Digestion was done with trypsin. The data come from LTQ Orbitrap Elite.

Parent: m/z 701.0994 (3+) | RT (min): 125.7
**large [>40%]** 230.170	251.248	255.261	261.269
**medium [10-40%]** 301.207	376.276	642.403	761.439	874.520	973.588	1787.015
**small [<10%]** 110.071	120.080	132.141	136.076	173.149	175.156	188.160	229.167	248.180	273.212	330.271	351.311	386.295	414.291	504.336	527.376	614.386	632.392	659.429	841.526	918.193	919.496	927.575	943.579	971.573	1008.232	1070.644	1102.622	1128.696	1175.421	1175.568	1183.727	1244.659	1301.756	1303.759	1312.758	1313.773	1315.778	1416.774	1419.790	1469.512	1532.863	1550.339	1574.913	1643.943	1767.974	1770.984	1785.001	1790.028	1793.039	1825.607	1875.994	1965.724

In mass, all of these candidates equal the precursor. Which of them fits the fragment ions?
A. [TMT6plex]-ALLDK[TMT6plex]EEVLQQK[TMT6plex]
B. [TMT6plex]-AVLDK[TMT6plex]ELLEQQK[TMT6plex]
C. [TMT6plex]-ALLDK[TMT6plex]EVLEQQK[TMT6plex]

Answer: C

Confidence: 99%
Peak labels:
y1 +K[TMT6plex]: 376.28
y2 +Q: 504.34
y3 +Q: 632.39
y4 +E: 761.44
y5 +L: 874.52
y6 +V: 973.59
y7 +E: 1102.62
y9 +DK[TMT6plex]: 1574.91
b1 +[TMT6plex]-A: 301.21
b2 +L: 414.29
b3 +L: 527.38
b4 +D: 642.40
b6 +K[TMT6plex]E: 1128.70
b7(2+) +V: 614.39
a1: 273.21
a2: 386.30
intact tag: 230.17